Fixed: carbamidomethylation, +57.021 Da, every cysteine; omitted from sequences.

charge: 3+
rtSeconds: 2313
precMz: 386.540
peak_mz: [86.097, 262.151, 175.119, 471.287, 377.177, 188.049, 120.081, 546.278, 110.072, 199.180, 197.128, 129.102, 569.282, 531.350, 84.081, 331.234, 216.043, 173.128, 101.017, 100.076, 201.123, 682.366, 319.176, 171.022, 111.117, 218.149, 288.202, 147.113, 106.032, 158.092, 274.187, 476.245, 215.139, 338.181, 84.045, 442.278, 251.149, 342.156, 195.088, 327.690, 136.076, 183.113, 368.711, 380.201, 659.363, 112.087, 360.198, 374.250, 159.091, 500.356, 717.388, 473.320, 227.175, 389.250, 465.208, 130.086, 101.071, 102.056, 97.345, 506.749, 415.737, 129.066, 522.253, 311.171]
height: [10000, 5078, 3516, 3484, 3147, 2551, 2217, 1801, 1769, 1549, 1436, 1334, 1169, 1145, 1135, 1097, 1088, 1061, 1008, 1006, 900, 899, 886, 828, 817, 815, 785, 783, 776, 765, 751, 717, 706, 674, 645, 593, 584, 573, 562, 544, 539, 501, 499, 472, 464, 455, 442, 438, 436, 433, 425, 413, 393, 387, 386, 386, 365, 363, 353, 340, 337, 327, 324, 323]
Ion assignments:
- 86.10: imm(L/I)
- 110.07: imm(H)
- 112.09: imm(R-NH3)
- 120.08: imm(F)
- 158.09: y1-NH3
- 175.12: y1
- 195.09: GH internal
- 251.15: HL internal
- 262.15: y2
- 342.16: b3
- 377.18: y3
- 476.25: y4
- 569.28: b5
- 682.37: b6
Call: FGHLNLVDSR
How sure: confident, 99%
Mods: none
Chemical formula: C51H80N16O15
Intensity explained: 44%
Neutral mass: 1156.598 Da

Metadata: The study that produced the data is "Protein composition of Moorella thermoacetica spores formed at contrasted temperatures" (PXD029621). Taxon: Moorella thermoacetica ATCC 39073. Recorded for this sample: strain: ATCC 39073; material: spores; treatment: sporulation at 55 °C; medium: meat liver agar; extract: total spore protein extract. Proteolytic enzyme: trypsin. Recorded with HCD fragmentation (instrument: Exactive Plus).